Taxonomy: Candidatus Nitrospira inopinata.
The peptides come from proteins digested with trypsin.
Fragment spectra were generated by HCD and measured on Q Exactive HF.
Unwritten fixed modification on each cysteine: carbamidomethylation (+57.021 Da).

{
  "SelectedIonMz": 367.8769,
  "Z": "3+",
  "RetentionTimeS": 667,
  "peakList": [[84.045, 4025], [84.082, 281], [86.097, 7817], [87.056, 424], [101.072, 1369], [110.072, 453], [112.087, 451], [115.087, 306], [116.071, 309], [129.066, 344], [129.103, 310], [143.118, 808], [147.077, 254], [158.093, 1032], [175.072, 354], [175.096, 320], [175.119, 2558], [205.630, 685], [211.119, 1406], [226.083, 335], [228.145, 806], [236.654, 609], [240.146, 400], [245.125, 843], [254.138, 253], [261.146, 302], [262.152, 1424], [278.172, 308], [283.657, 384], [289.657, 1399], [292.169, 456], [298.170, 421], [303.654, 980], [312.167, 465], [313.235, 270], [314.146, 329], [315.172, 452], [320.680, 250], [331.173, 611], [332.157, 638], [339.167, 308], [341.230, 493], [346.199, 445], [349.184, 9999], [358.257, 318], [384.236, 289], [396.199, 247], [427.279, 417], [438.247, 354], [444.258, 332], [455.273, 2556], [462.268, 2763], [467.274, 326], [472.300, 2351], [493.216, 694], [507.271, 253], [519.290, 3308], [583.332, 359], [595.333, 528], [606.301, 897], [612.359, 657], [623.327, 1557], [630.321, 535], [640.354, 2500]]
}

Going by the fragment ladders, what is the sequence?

A neutral mass of 1100.609 Da follows from the precursor at m/z 367.8769 with charge 3+.

Starting from water plus a proton (19.018), the y series reads from the C-terminus:
y1 175.119: +156.101 = R
y2 262.152: +87.033 = S
y3 349.184: +87.032 = S
y4 462.268: +113.084 = L/I
y5 519.290: +57.022 = G
From the final y ion to the whole peptide (MH+): 582.33 = an unresolved gap

b series (read from the N-terminus; start 1.007, a proton):
b2 228.145: +227.138 = a gap that could be A + R, or L/I + N, or Q + V
b3 341.230: +113.085 = L/I
b4 455.273: +114.043 = N
b5 583.332: +128.059 = Q
b6 640.354: +57.022 = G

Reading, N- to C-terminus: <227.138>LNQGLSSR (unresolved stretches are given as masses). Each L may be isoleucine.

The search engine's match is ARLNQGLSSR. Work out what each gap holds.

The gap of 227.138 is AR, calculated 227.138.
Peptide mass: 1100.605 Da (calculated).

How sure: 99%
Peak labels: 84.045 [immonium Q-NH3] | 86.097 [immonium L/I] | 87.056 [immonium N] | 101.072 [immonium Q] | 112.087 [immonium R-NH3] | 147.077 [internal SS-CO] | 158.093 [y1-NH3] | 175.072 [internal SS] | 175.096 [y3++] | 175.119 [y1] | 211.119 [b2-NH3] | 228.145 [b2] | 245.125 [y2-NH3] | 262.152 [y2] | 283.657 [b5-NH3++] | 292.169 [b5++] | 312.167 [b6-NH3++] | 313.235 [a3] | 315.172 [y6-H2O++] | 320.680 [b6++] | 331.173 [y3-H2O] | 332.157 [y3-NH3] | 341.230 [b3] | 349.184 [y3] | 384.236 [internal RLN] | 427.279 [a4] | 438.247 [b4-NH3] | 444.258 [y4-H2O] | 455.273 [b4] | 462.268 [y4] | 519.290 [y5] | 583.332 [b5] | 612.359 [a6] | 623.327 [b6-NH3] | 630.321 [y6-NH3] | 640.354 [b6]